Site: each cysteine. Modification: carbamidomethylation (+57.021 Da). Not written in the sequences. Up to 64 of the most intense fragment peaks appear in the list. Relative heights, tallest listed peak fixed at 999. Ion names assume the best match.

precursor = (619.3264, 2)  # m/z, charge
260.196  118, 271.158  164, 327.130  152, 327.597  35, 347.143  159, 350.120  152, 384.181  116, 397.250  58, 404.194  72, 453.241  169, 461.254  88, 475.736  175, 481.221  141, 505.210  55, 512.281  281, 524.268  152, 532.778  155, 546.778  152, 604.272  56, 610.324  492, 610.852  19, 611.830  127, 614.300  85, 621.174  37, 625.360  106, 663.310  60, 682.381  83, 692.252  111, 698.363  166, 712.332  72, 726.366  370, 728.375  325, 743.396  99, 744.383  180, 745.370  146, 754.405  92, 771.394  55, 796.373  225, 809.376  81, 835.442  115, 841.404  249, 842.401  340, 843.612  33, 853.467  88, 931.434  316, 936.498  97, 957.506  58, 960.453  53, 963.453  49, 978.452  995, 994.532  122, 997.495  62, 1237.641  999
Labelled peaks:
- 1237.641: p
- 978.452: b8
- 610.324: p-H2O²⁺
- 726.366: b6
- 512.281: y4
- 841.404: b7
- 475.736: y8-NH3²⁺
- 481.221: b8-NH3²⁺
- 260.196: y2
- 625.360: y5
- 853.467: y7
- 397.250: y3
- 960.453: b8-H2O
Best match: NRNPMLN(deam)HLK - 98%
Mods: deamidation on N7; Formula: C52H88N18O15S; Precursor mass error: -1.2 ppm; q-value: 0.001; Precursor neutral mass: 1236.638 Da

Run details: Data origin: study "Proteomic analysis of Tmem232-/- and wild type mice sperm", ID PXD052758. The sample material stems from Mus musculus. Sample conditions: material: sperm from caudal epididymis; time: 8 weeks old; multiplexed genotypes: Tmem232 knockout and wild type. Proteolytic enzyme: trypsin. The instrument used was timsTOF Pro. Processing: isotope clusters collapsed and converted to charge 1; other peaks left as measured.